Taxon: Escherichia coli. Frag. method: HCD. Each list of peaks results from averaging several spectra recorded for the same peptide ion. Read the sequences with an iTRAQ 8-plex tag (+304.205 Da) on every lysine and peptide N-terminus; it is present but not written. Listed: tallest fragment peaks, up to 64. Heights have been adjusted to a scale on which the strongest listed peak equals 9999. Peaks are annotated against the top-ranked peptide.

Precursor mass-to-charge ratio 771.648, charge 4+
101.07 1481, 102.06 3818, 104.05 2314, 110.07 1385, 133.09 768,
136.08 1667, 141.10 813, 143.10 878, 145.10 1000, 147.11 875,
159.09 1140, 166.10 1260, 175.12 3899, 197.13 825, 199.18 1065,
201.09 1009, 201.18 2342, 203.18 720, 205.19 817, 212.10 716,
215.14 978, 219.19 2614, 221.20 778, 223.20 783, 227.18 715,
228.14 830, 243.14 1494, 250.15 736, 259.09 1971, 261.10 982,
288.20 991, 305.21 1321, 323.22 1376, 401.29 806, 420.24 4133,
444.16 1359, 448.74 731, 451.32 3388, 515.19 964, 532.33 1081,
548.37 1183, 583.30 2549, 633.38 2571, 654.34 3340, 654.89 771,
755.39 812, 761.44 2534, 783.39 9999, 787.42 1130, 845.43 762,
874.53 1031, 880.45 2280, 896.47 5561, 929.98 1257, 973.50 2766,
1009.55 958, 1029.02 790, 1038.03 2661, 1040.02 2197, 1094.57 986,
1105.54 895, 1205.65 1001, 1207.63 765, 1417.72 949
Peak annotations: y1 = 175.12; y2 = 288.20; y3 = 401.29; y4 = 532.33; y5 = 633.38; y6 = 761.44; y7 = 874.53; y10 = 1205.65; y12 = 1417.72; y13^2 = 787.42; y15^2 = 880.45; y16^2 = 929.98; y17^2 = 973.50; y18^2 = 1038.03; y19^2 = 1094.57; b1 = 420.24; b2 = 583.30; b3 = 654.34; b4 = 783.39; b5 = 896.47; b6 = 1009.55; b16^2 = 1040.02; b17^2 = 1105.54; y18-H2O^2 = 1029.02; b8-H2O = 1207.63; a4 = 755.39; int. LL-CO = 199.18; int. AE = 201.09; int. EL-CO = 215.14; int. LL = 227.18; int. EL = 243.14; Q immonium = 101.07; E immonium = 102.06; M immonium = 104.05; Y immonium = 136.08; tag ion = 305.21
Sequence: DYAELLESVADRPDAEMLQTMLLR
Estimated probability: 99%
Modifications: only the fixed ones; Chemical formula: C126[13C]7H219N34[15N]O44S2; Matched intensity: 69%; Order taken from the database: A10-D11, P13-D14, A15-E16